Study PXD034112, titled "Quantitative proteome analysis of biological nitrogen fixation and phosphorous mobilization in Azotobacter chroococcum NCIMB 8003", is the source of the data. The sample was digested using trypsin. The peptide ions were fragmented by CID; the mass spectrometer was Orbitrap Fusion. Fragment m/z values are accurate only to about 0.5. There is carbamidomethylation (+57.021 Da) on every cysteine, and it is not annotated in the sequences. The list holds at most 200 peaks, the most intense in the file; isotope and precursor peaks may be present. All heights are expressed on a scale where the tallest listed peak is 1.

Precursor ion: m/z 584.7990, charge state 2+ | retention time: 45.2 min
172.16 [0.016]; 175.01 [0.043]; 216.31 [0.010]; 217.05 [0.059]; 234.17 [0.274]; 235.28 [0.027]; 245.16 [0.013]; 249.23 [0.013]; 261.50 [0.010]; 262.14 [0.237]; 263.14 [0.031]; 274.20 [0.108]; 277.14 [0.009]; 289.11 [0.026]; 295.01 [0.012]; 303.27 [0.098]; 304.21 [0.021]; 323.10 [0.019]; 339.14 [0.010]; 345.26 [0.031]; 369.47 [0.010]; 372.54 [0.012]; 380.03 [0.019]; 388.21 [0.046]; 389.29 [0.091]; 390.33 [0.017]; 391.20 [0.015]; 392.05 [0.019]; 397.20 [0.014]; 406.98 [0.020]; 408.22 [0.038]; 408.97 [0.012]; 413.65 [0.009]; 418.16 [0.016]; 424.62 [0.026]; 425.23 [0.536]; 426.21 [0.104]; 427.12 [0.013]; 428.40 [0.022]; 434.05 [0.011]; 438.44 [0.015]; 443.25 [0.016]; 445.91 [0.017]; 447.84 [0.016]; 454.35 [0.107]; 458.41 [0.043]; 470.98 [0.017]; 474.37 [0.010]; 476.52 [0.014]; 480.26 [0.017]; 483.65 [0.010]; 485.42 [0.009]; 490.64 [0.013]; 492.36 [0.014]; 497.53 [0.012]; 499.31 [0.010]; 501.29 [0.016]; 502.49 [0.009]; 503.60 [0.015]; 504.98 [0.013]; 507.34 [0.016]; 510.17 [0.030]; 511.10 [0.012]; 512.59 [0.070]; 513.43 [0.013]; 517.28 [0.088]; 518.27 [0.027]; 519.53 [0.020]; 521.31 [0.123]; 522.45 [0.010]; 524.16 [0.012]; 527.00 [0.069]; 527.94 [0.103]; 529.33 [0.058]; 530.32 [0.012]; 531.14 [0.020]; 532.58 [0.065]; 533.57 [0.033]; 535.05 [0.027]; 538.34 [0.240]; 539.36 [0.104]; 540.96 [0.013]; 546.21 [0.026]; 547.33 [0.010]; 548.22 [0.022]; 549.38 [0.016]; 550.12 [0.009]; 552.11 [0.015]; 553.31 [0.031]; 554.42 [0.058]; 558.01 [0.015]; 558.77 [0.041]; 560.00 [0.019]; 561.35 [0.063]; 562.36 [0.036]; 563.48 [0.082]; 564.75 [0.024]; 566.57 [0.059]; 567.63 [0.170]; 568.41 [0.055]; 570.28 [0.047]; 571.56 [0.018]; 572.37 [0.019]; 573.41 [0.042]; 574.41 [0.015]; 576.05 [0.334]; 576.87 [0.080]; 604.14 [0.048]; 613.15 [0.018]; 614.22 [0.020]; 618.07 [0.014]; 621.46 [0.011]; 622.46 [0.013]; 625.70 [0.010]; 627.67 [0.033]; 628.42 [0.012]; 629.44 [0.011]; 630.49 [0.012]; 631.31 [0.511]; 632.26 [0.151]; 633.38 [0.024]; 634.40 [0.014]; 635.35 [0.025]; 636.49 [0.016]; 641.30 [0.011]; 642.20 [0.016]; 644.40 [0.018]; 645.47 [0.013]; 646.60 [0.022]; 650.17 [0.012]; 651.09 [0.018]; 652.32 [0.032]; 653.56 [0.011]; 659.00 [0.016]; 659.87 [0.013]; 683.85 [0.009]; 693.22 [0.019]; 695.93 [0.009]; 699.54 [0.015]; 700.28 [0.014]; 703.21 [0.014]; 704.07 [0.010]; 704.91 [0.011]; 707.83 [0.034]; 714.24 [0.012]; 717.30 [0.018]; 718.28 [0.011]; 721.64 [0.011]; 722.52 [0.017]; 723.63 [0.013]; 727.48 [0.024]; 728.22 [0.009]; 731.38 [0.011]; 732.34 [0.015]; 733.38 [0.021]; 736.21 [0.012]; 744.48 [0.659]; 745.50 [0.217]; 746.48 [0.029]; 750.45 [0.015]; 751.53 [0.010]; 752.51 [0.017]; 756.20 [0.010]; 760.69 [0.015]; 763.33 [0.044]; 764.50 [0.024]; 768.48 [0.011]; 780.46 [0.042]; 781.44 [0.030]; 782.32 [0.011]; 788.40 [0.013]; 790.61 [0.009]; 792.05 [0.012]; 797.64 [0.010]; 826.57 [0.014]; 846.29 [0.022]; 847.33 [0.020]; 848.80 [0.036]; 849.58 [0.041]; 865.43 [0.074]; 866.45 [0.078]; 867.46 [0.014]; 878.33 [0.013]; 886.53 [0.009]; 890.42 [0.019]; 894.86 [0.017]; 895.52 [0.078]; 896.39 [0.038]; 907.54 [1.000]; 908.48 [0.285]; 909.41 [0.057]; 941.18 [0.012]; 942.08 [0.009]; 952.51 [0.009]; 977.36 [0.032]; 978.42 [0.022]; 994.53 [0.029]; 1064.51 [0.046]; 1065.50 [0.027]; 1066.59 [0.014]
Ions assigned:
234.17  a2+
262.14  b2+
274.20  y2+
389.29  y3+
390.33  y3+ iso1
408.22  b3-NH3+
425.23  b3+
426.21  b3+ iso1
454.35  y7++
517.28  y4+
518.27  y4+ iso1
521.31  b4-NH3+
522.45  b4-NH3+ iso1
527.94  y8++
538.34  b4+
539.36  b4+ iso1
576.05  prec-H2O++
631.31  y5+
632.26  y5+ iso1
635.35  b5-NH3+
652.32  b5+
727.48  y6-NH3+
744.48  y6+
745.50  y6+ iso1
763.33  b6-NH3+
764.50  b6-NH3+ iso1
780.46  b6+
895.52  b7+
896.39  b7+ iso1
907.54  y7+
908.48  y7+ iso1
994.53  b8+
Proposed peptide: NFYINQDVR
Posterior probability: 99%
PTMs: none; Chemical formula: C52H77N15O16; Precursor error: +13.8 ppm; Explained intensity: 59%; Cleavages seen: 8 of 8; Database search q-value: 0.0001; Residues the ladder does not order: none